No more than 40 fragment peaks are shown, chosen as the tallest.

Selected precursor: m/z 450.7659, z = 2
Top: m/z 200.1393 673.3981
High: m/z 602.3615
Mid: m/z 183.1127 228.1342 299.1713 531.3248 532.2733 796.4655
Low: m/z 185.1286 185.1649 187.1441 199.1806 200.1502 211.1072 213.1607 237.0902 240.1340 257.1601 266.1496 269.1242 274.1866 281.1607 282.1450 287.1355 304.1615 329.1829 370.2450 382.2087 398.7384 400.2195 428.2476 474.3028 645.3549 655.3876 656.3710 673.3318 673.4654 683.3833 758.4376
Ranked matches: {"NIAAGSLVR": "99%"}
Molecular formula: C38H69N13O12
Matched intensity: 80%
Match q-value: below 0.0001
From protein: Phosphoribosylaminoimidazole-succinocarboxamide synthase (purC, Q8KDT4)
Position in protein: 95-103
Taxon: Chlorobaculum tepidum
Identified fragments: 185.1286 -> int IA, 185.1649 -> int LV-CO, 200.1393 -> a2, 211.1072 -> b2-NH3, 213.1607 -> int LV, 228.1342 -> b2, 257.1601 -> y2-NH3, 274.1866 -> y2, 281.1607 -> b3-H2O, 282.1450 -> b3-NH3, 287.1355 -> int AAGS, 299.1713 -> b3, 329.1829 -> int AGSL, 370.2450 -> y3-NH3, 474.3028 -> y4, 531.3248 -> y5, 602.3615 -> y6, 655.3876 -> y7-H2O, 656.3710 -> y7-NH3, 673.3981 -> y7

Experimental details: The sample is from Chlorobaculum tepidum TLS. The sample: material: whole cell lysate; time: 40 hours post incubation. Digestion was done with trypsin. The experiment used HCD for fragmentation.